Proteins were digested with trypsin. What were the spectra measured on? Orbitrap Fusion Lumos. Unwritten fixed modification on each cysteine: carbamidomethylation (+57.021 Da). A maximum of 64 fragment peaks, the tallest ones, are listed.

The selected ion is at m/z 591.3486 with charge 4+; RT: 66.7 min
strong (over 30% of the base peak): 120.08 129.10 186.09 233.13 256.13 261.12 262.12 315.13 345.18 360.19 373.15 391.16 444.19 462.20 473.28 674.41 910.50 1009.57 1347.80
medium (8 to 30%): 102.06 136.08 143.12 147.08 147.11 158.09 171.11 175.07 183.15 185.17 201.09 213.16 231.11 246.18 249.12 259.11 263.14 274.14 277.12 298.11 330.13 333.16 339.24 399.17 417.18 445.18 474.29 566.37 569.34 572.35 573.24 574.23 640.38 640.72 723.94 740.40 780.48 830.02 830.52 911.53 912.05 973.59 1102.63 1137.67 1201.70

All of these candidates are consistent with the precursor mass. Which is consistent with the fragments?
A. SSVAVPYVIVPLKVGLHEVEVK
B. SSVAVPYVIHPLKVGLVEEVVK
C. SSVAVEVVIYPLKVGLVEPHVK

Selected: A, SSVAVPYVIVPLKVGLHEVEVK.

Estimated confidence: 99%
Explained peaks:
- 102.06: imm(E)
- 129.10: y1-H2O+
- 136.08: imm(Y)
- 147.08: a2+
- 147.11: y1+
- 175.07: b2+
- 246.18: y2+
- 256.13: b3-H2O+
- 274.14: b3+
- 339.24: internal-PLK
- 345.18: b4+
- 360.19: internal-VPY
- 473.28: internal-PYVI
- 569.34: y10++
- 572.35: internal-PYVIV
- 640.38: y17+++
- 640.72: y17+++ isotope
- 674.41: y12++
- 723.94: y13++
- 740.40: y6+
- 780.48: y14++
- 830.02: y15++
- 830.52: y15++ isotope
- 910.50: y8+
- 1009.57: y9+
- 1137.67: y10+
- 1347.80: y12+